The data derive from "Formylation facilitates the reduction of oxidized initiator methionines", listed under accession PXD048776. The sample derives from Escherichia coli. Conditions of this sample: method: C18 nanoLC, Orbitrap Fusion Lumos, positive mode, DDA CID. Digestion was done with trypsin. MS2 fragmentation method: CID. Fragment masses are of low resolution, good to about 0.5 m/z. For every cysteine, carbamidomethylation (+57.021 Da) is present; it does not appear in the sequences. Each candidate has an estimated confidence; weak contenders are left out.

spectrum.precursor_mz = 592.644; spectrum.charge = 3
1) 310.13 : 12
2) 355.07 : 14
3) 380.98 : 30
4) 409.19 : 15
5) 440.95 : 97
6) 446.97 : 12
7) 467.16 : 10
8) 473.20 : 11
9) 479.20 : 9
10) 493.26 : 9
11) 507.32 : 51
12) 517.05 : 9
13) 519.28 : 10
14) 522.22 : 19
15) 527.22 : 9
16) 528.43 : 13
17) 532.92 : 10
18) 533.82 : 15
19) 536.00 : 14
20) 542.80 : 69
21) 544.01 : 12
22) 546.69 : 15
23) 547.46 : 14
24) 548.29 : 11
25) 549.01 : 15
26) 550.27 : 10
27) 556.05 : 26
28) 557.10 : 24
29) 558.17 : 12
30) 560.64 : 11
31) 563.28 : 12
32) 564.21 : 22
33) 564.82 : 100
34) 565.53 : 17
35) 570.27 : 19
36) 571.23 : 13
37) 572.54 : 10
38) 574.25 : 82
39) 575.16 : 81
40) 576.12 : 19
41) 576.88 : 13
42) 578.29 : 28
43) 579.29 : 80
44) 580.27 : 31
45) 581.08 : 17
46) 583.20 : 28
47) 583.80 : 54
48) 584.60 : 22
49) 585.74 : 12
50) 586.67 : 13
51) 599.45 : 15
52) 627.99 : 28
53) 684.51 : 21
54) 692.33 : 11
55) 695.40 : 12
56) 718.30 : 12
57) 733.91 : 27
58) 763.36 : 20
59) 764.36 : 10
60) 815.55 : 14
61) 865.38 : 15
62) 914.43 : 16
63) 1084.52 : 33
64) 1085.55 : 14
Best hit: DAGINTDNIVALGLVYQ, probability 90%
PTMs: none; Theoretical neutral mass: 1774.9101 Da; Organism: Escherichia coli; Neutral mass: 1774.910 Da; Peptide ends: one end was not made by the enzyme; Order not fixed by the main ion series: D1-I9
Annotated peaks: y2 (310.13), y3 (409.19), b10++ (507.32), y4 (522.22), b11++ (542.80), y5 (579.29), y5 isotope (580.27), b12++ (599.45), b13++ (627.99), b14++ (684.51), y6 (692.33), b15++ (733.91), y7 (763.36), y7 isotope (764.36), b16++ (815.55), b9 (914.43), b11 (1084.52), b11 isotope (1085.55)